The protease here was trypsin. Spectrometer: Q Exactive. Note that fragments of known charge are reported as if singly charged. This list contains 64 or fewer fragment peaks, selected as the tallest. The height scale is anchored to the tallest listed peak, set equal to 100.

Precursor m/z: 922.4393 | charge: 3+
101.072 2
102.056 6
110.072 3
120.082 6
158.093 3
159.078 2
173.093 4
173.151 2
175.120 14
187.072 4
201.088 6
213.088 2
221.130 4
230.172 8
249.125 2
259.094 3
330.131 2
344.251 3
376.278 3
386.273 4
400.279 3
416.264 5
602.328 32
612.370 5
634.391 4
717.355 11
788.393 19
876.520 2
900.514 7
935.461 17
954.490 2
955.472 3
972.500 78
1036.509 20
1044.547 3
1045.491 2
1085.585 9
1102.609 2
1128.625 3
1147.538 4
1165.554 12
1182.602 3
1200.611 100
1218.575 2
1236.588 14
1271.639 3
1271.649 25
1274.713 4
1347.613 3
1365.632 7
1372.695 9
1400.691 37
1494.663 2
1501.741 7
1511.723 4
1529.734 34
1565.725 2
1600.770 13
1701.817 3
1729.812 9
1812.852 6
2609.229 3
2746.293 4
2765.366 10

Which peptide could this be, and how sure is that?
[+229.1629]-RPEASSDIDAEEAETFADGEQLR
P(correct): 99%

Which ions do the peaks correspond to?
175.12 -> y1, 416.26 -> y3, 602.33 -> y5, 717.36 -> y6, 788.39 -> y7, 935.46 -> y8, 1036.51 -> y9, 1165.55 -> y10, 1236.59 -> y11, 1365.63 -> y12, 1565.73 -> y14, 386.27 -> b1, 612.37 -> b3, 972.50 -> b7, 1085.59 -> b8, 1200.61 -> b9, 1271.64 -> b10, 1400.69 -> b11, 1529.73 -> b12, 1600.77 -> b13, 1729.81 -> b14, 158.09 -> y1-NH3, 1147.54 -> y10-H2O, 1218.58 -> y11-H2O, 1347.61 -> y12-H2O, 954.49 -> b7-H2O, 955.47 -> b7-NH3, 1182.60 -> b9-H2O, 1511.72 -> b12-H2O, 1812.85 -> b15-H2O, 1372.70 -> a11, 1501.74 -> a12, 1701.82 -> a14, 159.08 -> int(AS), 173.09 -> int(EA-CO), 187.07 -> int(DA), 201.09 -> int(EA), 221.13 -> int(TF-CO), 249.13 -> int(TF), 259.09 -> int(EE), 330.13 -> int(AEE), 101.07 -> Q immonium, 102.06 -> E immonium, 120.08 -> F immonium, 230.17 -> intact tag

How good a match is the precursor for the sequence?
Computed m/z 922.4403, giving -1.1 ppm error.